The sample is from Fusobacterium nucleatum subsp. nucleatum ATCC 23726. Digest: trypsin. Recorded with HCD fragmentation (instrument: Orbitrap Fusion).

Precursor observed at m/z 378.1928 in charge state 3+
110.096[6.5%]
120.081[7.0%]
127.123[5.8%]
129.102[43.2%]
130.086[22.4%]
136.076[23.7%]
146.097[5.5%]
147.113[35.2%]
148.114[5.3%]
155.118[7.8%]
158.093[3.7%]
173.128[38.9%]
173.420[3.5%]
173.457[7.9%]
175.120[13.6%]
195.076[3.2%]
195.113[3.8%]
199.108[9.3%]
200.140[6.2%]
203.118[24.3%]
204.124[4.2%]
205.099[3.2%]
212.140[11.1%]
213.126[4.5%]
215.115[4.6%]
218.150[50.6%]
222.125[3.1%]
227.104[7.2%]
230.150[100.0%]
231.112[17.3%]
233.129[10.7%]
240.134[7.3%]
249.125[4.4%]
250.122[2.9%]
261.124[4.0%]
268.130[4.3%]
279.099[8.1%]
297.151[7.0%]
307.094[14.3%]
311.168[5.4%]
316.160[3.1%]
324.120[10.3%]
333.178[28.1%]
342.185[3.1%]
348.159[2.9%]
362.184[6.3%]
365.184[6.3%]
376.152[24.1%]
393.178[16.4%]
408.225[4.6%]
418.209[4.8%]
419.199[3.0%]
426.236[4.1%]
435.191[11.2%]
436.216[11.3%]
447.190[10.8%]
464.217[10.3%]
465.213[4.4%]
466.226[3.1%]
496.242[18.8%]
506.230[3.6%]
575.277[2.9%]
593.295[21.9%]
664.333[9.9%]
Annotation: y1 +K = 147.113; y2 +A = 218.150; y3 +D = 333.178; y4 +Y = 496.242; y5 +P = 593.295; y5++ = 297.151; y6 +A = 664.333; y1-H2O = 129.102; y1-NH3 = 130.086; y2-H2O = 200.140; b2-NH3 = 195.076; b3-NH3 = 324.120; int PYD = 376.152; int PEKA = 426.236; int APYD = 447.190; imm Y = 136.076
Putative IDs:
* NPEKAPYDAK | 0.99
Modifications: none
Chemical formula: C50H77N13O17
Precursor mass error: +0.5 ppm
Matched intensity: 41%
Backbone bonds with an ion: 6 of 9
Protein: ABC transporter, solute-binding protein (HMPREF0397_0121, D5RA86)
Protein positions: 307-316
Protein's organism: Fusobacterium nucleatum